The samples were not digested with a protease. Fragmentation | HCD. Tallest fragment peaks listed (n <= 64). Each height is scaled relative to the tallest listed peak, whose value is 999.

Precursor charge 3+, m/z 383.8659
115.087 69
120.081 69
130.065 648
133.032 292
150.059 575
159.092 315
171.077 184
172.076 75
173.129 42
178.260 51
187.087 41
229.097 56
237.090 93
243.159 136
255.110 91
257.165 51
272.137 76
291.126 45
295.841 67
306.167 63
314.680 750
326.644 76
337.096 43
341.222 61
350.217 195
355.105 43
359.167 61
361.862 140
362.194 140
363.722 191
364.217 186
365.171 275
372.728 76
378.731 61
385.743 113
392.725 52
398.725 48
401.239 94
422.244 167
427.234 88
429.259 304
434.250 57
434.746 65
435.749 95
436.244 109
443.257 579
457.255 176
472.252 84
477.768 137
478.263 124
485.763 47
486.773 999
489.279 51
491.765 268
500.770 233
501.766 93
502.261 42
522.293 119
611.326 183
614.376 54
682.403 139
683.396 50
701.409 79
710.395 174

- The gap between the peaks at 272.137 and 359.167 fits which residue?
  The separation is 87.030, consistent with serine (S) at residue mass 87.032.

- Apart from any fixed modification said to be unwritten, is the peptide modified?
  Nope.

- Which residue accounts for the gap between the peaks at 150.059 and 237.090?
  Taking the difference yields 87.031, in agreement with serine (S), residue mass 87.032.

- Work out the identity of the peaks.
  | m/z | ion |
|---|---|
| 150.06 | y1+ +M |
| 237.09 | y2+ +S |
| 272.14 | b2+ +DR |
| 359.17 | b3+ +S |
| 472.25 | b4+ +L |
| 314.68 | b5++ +R |
| 364.22 | b6++ +V |
| 457.26 | b7++ +W |
| 500.77 | b8++ +S |
| 255.11 | b2-NH3+ |
| 611.33 | b5-NH3+ |
| 306.17 | b5-NH3++ |
| 710.40 | b6-NH3+ |
| 491.77 | b8-H2O++ |
| 159.09 | imm(W) |

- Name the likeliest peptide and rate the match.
  1) DRSLRVWSM (99%)

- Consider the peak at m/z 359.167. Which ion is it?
  It is b3+ at m/z 359.167: the first 3 residues (DRS), charge 1+.

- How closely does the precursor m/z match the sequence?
  The calculated m/z is 383.8660, so the error is -0.2 ppm.

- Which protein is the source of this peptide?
  E3 ubiquitin-protein ligase TRAF7 (TRAF7, Q6Q0C0), residues 622 to 630.